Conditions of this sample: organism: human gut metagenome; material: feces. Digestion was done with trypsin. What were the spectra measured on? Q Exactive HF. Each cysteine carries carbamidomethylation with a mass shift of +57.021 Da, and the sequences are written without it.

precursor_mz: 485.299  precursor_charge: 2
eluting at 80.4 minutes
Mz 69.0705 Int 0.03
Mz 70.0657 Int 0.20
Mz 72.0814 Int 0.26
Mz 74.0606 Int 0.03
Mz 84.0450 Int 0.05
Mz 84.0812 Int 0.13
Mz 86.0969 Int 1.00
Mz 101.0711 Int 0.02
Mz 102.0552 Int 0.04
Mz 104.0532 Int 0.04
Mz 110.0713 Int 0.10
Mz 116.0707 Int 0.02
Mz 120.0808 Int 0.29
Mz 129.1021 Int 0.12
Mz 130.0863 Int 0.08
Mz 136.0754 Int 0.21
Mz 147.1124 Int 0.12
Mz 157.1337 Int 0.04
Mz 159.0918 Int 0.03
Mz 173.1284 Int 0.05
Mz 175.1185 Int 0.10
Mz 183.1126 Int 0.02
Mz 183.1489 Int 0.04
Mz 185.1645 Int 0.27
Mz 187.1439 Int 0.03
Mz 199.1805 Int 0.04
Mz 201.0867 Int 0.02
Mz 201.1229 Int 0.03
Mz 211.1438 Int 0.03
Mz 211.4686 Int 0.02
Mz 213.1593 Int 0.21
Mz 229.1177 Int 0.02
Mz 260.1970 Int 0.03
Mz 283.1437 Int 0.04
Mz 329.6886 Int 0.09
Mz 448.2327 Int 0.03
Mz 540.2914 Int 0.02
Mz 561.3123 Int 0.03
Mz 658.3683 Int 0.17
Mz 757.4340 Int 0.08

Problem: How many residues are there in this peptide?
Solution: 8 residues long.

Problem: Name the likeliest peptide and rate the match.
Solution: VIVPLCLR
Est. probability: 98%

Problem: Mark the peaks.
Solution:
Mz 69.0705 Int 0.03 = n/a
Mz 70.0657 Int 0.20 = immonium P
Mz 72.0814 Int 0.26 = immonium V
Mz 74.0606 Int 0.03 = n/a
Mz 84.0450 Int 0.05 = n/a
Mz 84.0812 Int 0.13 = n/a
Mz 86.0969 Int 1.00 = immonium L/I
Mz 101.0711 Int 0.02 = n/a
Mz 102.0552 Int 0.04 = n/a
Mz 104.0532 Int 0.04 = n/a
Mz 110.0713 Int 0.10 = n/a
Mz 116.0707 Int 0.02 = n/a
Mz 120.0808 Int 0.29 = n/a
Mz 129.1021 Int 0.12 = n/a
Mz 130.0863 Int 0.08 = n/a
Mz 136.0754 Int 0.21 = n/a
Mz 147.1124 Int 0.12 = n/a
Mz 157.1337 Int 0.04 = n/a
Mz 159.0918 Int 0.03 = n/a
Mz 173.1284 Int 0.05 = n/a
Mz 175.1185 Int 0.10 = y1
Mz 183.1126 Int 0.02 = n/a
Mz 183.1489 Int 0.04 = internal-PL-CO
Mz 185.1645 Int 0.27 = a2
Mz 187.1439 Int 0.03 = n/a
Mz 199.1805 Int 0.04 = n/a
Mz 201.0867 Int 0.02 = n/a
Mz 201.1229 Int 0.03 = n/a
Mz 211.1438 Int 0.03 = internal-PL
Mz 211.4686 Int 0.02 = n/a
Mz 213.1593 Int 0.21 = b2
Mz 229.1177 Int 0.02 = n/a
Mz 260.1970 Int 0.03 = n/a
Mz 283.1437 Int 0.04 = n/a
Mz 329.6886 Int 0.09 = y5 2+
Mz 448.2327 Int 0.03 = y3
Mz 540.2914 Int 0.02 = n/a
Mz 561.3123 Int 0.03 = y4
Mz 658.3683 Int 0.17 = y5
Mz 757.4340 Int 0.08 = y6

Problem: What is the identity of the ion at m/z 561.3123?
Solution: m/z 561.3123 represents y4, namely the last 4 residues (LCLR), charge 1+.

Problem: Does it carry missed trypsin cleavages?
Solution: None.

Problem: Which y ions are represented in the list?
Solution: y1, y3, y4, y5 and y6.

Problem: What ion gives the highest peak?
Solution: Ion immonium L/I is the peak at m/z 86.0969: the immonium ion of leucine or isoleucine.